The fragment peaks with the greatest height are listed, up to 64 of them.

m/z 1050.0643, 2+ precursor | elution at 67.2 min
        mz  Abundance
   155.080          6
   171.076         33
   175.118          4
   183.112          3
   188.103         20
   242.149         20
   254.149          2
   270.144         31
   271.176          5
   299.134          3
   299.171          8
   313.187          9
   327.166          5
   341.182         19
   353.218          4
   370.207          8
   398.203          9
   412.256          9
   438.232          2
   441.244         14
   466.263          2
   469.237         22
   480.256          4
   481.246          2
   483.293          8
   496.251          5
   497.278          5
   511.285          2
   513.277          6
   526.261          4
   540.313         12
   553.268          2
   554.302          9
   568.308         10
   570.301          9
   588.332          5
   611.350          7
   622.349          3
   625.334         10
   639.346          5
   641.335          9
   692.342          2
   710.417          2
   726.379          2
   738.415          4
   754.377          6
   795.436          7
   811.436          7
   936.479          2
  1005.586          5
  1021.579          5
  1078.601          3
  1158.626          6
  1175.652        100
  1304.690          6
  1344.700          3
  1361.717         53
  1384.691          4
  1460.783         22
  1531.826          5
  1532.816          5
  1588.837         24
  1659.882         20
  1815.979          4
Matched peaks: 155.080 internal PG, 171.076 internal P[Oxidation]G, 175.118 y1, 242.149 internal GIA, 270.144 internal P[Oxidation]GV, 299.171 internal VAGA, 313.187 a4, 341.182 b4, 398.203 internal P[Oxidation]GVAG, 469.237 internal P[Oxidation]GVAGA, 483.293 a6, 496.251 y5-NH3, 511.285 b6, 513.277 y5, 540.313 a7, 553.268 y6-NH3, 568.308 b7, 570.301 y6, 588.332 y13^2, 611.350 a8, 639.346 b8, 641.335 y7, 710.417 a9, 738.415 b9, 795.436 b10, 811.436 y9, 1021.579 y11, 1078.601 y12, 1158.626 y13-NH3, 1175.652 y13, 1304.690 y14, 1344.700 y15-NH3, 1361.717 y15, 1460.783 y16, 1531.826 y17, 1588.837 y18, 1659.882 y19, 1815.979 y21
Best hit: GLP[Oxidation]GVAGAVGEPGPLGIAGPP[Oxidation]GAR
Chance of being right: 0.70
Lower-ranked matches: another sequence or form (0.30)

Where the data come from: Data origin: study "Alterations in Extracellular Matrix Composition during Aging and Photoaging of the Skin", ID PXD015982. This sample is of Homo sapiens origin. Sample conditions: material: skin, forearm (sun-exposed); extract: insoluble ECM fraction (CNBr digest). The digestion used trypsin. Instrument of acquisition: LTQ Orbitrap Velos.